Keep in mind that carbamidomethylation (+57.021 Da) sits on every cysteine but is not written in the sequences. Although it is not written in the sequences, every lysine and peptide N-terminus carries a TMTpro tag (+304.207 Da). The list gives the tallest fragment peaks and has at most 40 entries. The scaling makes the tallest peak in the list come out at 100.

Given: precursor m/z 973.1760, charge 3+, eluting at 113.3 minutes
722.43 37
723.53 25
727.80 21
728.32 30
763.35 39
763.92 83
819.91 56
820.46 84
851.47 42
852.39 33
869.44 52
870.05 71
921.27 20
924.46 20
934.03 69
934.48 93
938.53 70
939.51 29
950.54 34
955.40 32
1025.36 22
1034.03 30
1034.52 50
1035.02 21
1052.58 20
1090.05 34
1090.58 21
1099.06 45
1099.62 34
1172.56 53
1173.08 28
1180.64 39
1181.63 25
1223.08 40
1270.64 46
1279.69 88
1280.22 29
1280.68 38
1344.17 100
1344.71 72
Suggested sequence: HGLDALELGDEAIVEISEFTLEGR
Match probability: 0.99
Cleavages seen: 11 of 23 | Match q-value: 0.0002 | Taxon: Streptomyces formicae | Neutral mass: 2916.506 Da | Order taken from the database: H1-E11, L21-E22, G23-R24
Ion assignments: 722.43: y6, 727.80: b11 2+, 763.35: b12 2+, 819.91: b13 2+, 851.47: y7, 869.44: b14 2+, 934.48: b15 2+, 938.53: y8, 1025.36: b17-H2O 2+, 1034.03: b17 2+, 1099.06: b18 2+, 1172.56: b19 2+, 1180.64: y10, 1181.63: y10 13C, 1223.08: b20 2+, 1279.69: y11, 1344.17: b22 2+

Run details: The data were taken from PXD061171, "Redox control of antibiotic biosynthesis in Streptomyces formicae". Species of origin: Streptomyces formicae. Conditions of this sample: material: whole-cell biomass; medium: SFM agar; time: 5 days growth. The proteins were cleaved with trypsin. Instrument: Orbitrap Eclipse, CID. Fragment tolerance: 0.5 m/z.